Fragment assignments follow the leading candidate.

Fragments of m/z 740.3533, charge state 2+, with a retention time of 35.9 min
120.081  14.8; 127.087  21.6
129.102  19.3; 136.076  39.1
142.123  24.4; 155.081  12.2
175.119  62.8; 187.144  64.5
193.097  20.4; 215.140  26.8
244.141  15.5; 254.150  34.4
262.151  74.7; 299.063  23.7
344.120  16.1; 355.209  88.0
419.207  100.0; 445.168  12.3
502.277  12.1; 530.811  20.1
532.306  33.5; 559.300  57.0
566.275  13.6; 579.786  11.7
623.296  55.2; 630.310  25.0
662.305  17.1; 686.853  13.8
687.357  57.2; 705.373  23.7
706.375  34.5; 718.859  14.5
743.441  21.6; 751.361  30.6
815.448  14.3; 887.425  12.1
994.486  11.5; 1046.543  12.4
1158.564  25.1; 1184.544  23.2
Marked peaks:
ion	m/z
y1 +R	175.12
y3 +PM[+15.9949]	419.21
y4 +F	566.28
y5 +G	623.30
y6 +Q	751.36
y8 +DK	994.49
y12(2+)	662.31
b11	1158.56
b11(2+)	579.79
y3-CH4SO	355.21
y4-CH4SO	502.28
y5-CH4SO	559.30
y6-CH4SO	687.36
y7-CH4SO	815.45
y12-CH4SO(2+)	630.31
a1	129.10
int. GGND	344.12
imm. F	120.08
Candidate sequences:
  [+43.0058]-ITGGNDKQGFPM[+15.9949]R (speculative, 35%)
  ITGGNDK[+43.0058]QGFPM[+15.9949]R (speculative, 30%)
Same sequence; the site is what is uncertain.
Neutral mass: 1478.692 Da

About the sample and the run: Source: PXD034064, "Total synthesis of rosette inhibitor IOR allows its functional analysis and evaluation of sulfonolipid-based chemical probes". Protease for the digest: trypsin.